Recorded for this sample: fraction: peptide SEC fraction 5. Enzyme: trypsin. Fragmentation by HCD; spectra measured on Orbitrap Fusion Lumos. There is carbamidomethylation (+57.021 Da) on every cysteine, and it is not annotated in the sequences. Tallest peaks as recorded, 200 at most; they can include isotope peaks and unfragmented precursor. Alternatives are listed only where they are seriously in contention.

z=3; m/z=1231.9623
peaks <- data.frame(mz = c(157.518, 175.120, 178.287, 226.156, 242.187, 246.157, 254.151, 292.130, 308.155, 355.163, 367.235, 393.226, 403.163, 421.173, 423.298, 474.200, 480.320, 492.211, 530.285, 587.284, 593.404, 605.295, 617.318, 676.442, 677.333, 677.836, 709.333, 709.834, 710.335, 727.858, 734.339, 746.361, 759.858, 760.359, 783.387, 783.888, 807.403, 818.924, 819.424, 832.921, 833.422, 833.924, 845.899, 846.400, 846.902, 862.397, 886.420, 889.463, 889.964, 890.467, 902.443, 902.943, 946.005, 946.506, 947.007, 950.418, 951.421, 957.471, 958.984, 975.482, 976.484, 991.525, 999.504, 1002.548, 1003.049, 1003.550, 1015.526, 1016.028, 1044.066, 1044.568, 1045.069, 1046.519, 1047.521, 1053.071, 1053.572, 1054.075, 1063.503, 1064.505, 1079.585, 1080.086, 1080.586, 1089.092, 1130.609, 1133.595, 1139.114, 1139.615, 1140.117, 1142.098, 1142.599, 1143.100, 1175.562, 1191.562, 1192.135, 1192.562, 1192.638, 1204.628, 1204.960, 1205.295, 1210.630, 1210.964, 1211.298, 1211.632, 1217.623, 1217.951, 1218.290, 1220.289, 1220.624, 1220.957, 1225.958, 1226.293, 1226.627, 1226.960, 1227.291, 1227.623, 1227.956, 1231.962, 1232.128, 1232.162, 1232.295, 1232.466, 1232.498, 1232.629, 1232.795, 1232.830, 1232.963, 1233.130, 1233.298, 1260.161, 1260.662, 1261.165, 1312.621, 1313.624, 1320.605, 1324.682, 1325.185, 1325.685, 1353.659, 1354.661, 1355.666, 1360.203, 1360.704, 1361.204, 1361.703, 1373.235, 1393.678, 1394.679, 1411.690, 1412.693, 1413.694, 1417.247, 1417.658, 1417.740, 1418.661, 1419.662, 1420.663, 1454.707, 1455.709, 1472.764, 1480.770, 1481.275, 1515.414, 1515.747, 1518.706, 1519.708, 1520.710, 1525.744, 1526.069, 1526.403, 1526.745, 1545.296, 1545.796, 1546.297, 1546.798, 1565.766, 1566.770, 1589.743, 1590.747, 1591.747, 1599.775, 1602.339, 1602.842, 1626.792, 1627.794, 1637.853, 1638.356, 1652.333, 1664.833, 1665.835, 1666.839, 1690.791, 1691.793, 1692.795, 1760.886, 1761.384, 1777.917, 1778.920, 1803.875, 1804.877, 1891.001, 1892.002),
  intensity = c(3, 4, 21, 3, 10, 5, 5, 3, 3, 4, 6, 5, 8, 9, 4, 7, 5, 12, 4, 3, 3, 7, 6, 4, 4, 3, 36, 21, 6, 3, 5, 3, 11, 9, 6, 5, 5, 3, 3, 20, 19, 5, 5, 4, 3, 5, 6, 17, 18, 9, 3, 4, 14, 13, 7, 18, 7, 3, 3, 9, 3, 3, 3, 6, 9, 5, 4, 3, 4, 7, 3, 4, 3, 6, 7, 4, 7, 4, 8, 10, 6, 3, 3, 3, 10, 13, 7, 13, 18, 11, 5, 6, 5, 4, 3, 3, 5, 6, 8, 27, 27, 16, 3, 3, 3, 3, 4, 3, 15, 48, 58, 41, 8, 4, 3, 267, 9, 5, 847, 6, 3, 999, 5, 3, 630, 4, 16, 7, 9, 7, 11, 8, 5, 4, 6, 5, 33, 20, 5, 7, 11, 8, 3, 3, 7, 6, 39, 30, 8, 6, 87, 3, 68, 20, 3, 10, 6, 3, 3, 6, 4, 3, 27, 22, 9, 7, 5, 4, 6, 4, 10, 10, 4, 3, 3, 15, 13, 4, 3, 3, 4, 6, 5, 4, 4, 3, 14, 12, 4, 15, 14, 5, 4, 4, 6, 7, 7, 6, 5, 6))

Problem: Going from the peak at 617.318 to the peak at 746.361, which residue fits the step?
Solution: Here the gap is 129.043, a match for glutamate (E) with its residue mass of 129.043.

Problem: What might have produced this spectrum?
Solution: EYQAIEQLAEHVPGVLLLTATPEQLGM(+15.99)ESHFAR
Confidence in the match: 0.99
Could also be: nothing close

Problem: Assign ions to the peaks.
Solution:
- y1+, 175.120
- y2+, 246.157
- int VPG, 254.151
- int YQ, 292.130
- int PEQ, 355.163
- int PGVL, 367.235
- y3+, 393.226
- b3-H2O+, 403.163
- b3+, 421.173
- b4-H2O+, 474.200
- int PGVLL, 480.320
- b4+, 492.211
- y4+, 530.285
- b5-H2O+, 587.284
- int PGVLLL, 593.404
- b5+, 605.295
- y5+, 617.318
- y12-CH4SO++, 677.333
- y12-CH4SO++ isotope, 677.836
- y12++, 709.333
- y12++ isotope, 709.834
- y12++ 2nd isotope, 710.335
- y13-CH4SO++, 727.858
- b6+, 734.339
- y6+, 746.361
- y13++, 759.858
- y13++ isotope, 760.359
- b14++, 783.387
- b14++ isotope, 783.888
- b15++, 832.921
- b15++ isotope, 833.422
- b15++ 2nd isotope, 833.924
- y15++, 845.899
- y15++ isotope, 846.400
- y15++ 2nd isotope, 846.902
- b7+, 862.397
- y8-CH4SO+, 886.420
- b16++, 889.463
- b16++ isotope, 889.964
- b16++ 2nd isotope, 890.467
- y16++, 902.443
- y16++ isotope, 902.943
- b17++, 946.005
- b17++ isotope, 946.506
- b17++ 2nd isotope, 947.007
- y8+, 950.418
- y8+ isotope, 951.421
- b8-H2O+, 957.471
- y17++, 958.984
- b8+, 975.482
- b8+ isotope, 976.484
- y9-CH4SO+, 999.504
- b18++, 1002.548
- b18++ isotope, 1003.049
- b18++ 2nd isotope, 1003.550
- y18++, 1015.526
- y18++ isotope, 1016.028
- b19-H2O++, 1044.066
- b19-H2O++ isotope, 1044.568
- b19-H2O++ 2nd isotope, 1045.069
- b9+, 1046.519
- b9+ isotope, 1047.521
- b19++, 1053.071
- b19++ isotope, 1053.572
- b19++ 2nd isotope, 1054.075
- y9+, 1063.503
- y9+ isotope, 1064.505
- b20-H2O++, 1079.585
- b20-H2O++ isotope, 1080.086
- b20-H2O++ 2nd isotope, 1080.586
- b21-NH3++, 1130.609
- b21++, 1139.114
- b21++ isotope, 1139.615
- b21++ 2nd isotope, 1140.117
- y21++, 1142.098
- y21++ isotope, 1142.599
- y21++ 2nd isotope, 1143.100
- b10+, 1175.562
- y10+, 1191.562
- y10+ isotope, 1192.562
- prec-CH4SO+++, 1210.630
- prec-CH4SO+++ isotope, 1210.964
- prec-CH4SO+++ 2nd isotope, 1211.298
- prec-CH4SO+++ 3rd isotope, 1211.632
- prec-H2O+++, 1225.958
- prec-NH3+++, 1226.293
- prec-NH3+++ isotope, 1226.627
- prec-NH3+++ 2nd isotope, 1226.960
- prec-NH3+++ 3rd isotope, 1227.291
- prec+++, 1231.962
- prec+++ isotope, 1232.295
- prec+++ 2nd isotope, 1232.629
- prec+++ 3rd isotope, 1232.963
- y23++, 1260.161
- y23++ isotope, 1260.662
- y23++ 2nd isotope, 1261.165
- b11+, 1312.621
- b11+ isotope, 1313.624
- y11+, 1320.605
- y24++, 1324.682
- y24++ isotope, 1325.185
- y24++ 2nd isotope, 1325.685
- y12-CH4SO+, 1353.659
- y12-CH4SO+ isotope, 1354.661
- y12-CH4SO+ 2nd isotope, 1355.666
- y25++, 1360.203
- y25++ isotope, 1360.704
- y25++ 2nd isotope, 1361.204
- y25++ 3rd isotope, 1361.703
- b12-H2O+, 1393.678
- b12-H2O+ isotope, 1394.679
- b12+, 1411.690
- b12+ isotope, 1412.693
- b12+ 2nd isotope, 1413.694
- y12+, 1417.658
- y12+ isotope, 1418.661
- y12+ 2nd isotope, 1419.662
- y12+ 3rd isotope, 1420.663
- y13-CH4SO+, 1454.707
- y13-CH4SO+ isotope, 1455.709
- y27++, 1480.770
- y27++ isotope, 1481.275
- y13+, 1518.706
- y13+ isotope, 1519.708
- y13+ 2nd isotope, 1520.710
- y14-CH4SO+, 1525.744
- y14-CH4SO+ isotope, 1526.745
- y28++, 1545.296
- y28++ isotope, 1545.796
- y28++ 2nd isotope, 1546.297
- y28++ 3rd isotope, 1546.798
- b14+, 1565.766
- b14+ isotope, 1566.770
- y14+, 1589.743
- y14+ isotope, 1590.747
- y14+ 2nd isotope, 1591.747
- y15-CH4SO+, 1626.792
- y15-CH4SO+ isotope, 1627.794
- b15+, 1664.833
- b15+ isotope, 1665.835
- b15+ 2nd isotope, 1666.839
- y15+, 1690.791
- y15+ isotope, 1691.793
- y15+ 2nd isotope, 1692.795
- b16-NH3+, 1760.886
- b16+, 1777.917
- b16+ isotope, 1778.920
- y16+, 1803.875
- y16+ isotope, 1804.877
- b17+, 1891.001
- b17+ isotope, 1892.002

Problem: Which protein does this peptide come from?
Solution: RNA polymerase-associated protein RapA (rapA, P60241), residues 295 to 327.

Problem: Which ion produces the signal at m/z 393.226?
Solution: What appears at m/z 393.226 is y3+, namely the last 3 residues (FAR), charge 1+.

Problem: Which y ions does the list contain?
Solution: y1, y2, y3, y4, y5, y6, y8, y9, y10, y11, y12, y13, y14, y15, y16, y17, y18, y21, y23, y24, y25, y27 and y28.